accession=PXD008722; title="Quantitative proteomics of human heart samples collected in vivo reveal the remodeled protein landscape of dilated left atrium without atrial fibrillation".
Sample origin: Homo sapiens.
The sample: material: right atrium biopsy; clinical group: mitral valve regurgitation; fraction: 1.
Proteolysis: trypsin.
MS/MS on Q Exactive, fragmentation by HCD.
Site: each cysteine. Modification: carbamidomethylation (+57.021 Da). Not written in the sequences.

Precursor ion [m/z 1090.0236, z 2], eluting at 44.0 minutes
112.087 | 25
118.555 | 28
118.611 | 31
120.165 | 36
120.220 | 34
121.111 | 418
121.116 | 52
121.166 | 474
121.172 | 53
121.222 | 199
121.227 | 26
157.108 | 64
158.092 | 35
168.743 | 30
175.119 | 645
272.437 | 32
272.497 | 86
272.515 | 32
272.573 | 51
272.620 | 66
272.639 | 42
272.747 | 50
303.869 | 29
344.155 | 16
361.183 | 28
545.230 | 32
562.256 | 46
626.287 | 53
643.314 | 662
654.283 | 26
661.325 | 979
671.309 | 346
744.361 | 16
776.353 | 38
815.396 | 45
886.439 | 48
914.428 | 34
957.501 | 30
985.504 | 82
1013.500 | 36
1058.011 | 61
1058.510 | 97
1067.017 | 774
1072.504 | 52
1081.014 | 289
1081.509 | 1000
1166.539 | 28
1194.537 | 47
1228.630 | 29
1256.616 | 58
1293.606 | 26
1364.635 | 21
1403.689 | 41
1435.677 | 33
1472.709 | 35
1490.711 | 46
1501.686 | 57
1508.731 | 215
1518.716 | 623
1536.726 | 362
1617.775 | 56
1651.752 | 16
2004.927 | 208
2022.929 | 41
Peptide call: RGTGGVDTAAVGS[+27.9949]VFDVSNADR
Confidence: probable, 85%
Lower-ranked matches: n/a
Calculated monoisotopic mass: 2178.0301 Da
Precursor error: +1.2 ppm
Share of listed intensity explained: 62%
Cleavages seen: 13 of 21
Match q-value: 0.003
Observed mass: 2178.033 Da
Residues whose order the peaks leave open: G2-V6, G12-V14, S18-N19, A20-D21
Assigned peaks: [(112.087, "R-NH3 immonium"), (157.108, "y1-H2O"), (158.092, "y1-NH3"), (175.119, "y1"), (344.155, "y3-NH3"), (361.183, "y3"), (545.230, "y5-NH3"), (562.256, "y5"), (626.287, "b7-NH3"), (643.314, "b7"), (661.325, "y6"), (744.361, "b8"), (776.353, "y7"), (815.396, "b9"), (886.439, "b10"), (985.504, "b11"), (1081.014, "p-H2O 2+"), (1081.509, "p-NH3 2+"), (1194.537, "y11"), (1228.630, "a14"), (1256.616, "b14"), (1293.606, "y12"), (1364.635, "y13"), (1403.689, "b15"), (1435.677, "y14"), (1490.711, "a16"), (1501.686, "b16-NH3"), (1518.716, "b16"), (1536.726, "y15"), (1617.775, "b17"), (1651.752, "y16"), (2004.927, "b21"), (2022.929, "y21")]